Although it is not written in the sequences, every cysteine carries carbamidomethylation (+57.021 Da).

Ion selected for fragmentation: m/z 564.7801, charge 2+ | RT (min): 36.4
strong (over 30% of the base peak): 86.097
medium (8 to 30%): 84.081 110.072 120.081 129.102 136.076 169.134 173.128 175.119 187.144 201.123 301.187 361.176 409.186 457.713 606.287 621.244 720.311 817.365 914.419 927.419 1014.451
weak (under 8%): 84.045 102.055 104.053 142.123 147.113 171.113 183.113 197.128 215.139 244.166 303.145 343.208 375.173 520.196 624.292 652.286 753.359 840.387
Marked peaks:
mz,ion
303.145,y2 +HF
520.196,y4 +CG
621.244,y5 +T
720.311,y6 +V
817.365,y7 +P
409.186,y7++
914.419,y8 +P
457.713,y8++
215.139,b2 +IT
197.128,b2-H2O
187.144,a2
173.128,internal VT-CO
183.113,internal VT-H2O
201.123,internal VT
652.286,internal PVTCGH
86.097,imm L/I
110.072,imm H
120.081,imm F
Assignment: ITPPVTCGHF (prob. 0.99)
Mods: only the fixed ones; Elemental formula: C51H77N13O14S; Monoisotopic mass: 1127.5434 Da; Explained intensity: 63%; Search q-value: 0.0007; Observed mass: 1127.546 Da; Order not fixed by the main ion series: I1-T2, C7-G8, H9-F10

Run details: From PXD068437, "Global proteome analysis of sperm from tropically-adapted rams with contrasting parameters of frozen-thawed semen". Species sampled: Ovis aries. The protease here was trypsin. Analysis was carried out on Q Exactive Plus.